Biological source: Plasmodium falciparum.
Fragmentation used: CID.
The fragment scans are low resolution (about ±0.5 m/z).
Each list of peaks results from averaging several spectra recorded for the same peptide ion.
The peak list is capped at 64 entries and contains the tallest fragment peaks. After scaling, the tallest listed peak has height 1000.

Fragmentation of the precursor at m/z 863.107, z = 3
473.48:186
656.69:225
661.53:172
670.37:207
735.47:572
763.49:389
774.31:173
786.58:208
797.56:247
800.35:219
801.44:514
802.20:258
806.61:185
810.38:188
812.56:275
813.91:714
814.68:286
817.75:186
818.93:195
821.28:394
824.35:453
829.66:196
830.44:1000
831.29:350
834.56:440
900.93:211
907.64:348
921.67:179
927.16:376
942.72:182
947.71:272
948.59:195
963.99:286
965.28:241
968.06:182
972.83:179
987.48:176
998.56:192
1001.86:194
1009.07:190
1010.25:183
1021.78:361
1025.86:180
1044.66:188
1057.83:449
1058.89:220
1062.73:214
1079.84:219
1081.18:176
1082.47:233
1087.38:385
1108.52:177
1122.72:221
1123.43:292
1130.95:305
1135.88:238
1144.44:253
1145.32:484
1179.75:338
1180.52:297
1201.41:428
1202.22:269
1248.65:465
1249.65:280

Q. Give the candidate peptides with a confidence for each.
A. SVLDMDISKHNVGEDLVFDGVGLK (99%)

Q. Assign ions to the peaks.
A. y5 473.48; b12++ 670.37; y7 735.47; b14++ or y21+++ 763.49; b7 774.31; y15++ 800.35; y22+++ 801.44; b15++ 821.28; y8 834.56; y17++ 907.64; b17++ 927.16; y9 947.71; y9 isotope 948.59; y18++ 963.99; y19++ 1021.78; y10-H2O 1044.66; b19++ 1057.83; y10 1062.73; y20++ 1087.38; b10-H2O 1108.52; y22++ 1201.41; y12 1248.65; y12 isotope 1249.65

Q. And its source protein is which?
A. Aminopeptidase N (M1AAP, O96935), residues 229 to 252.

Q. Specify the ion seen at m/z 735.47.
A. For m/z 735.47, the assignment is y7: the last 7 residues (FDGVGLK), charge 1+.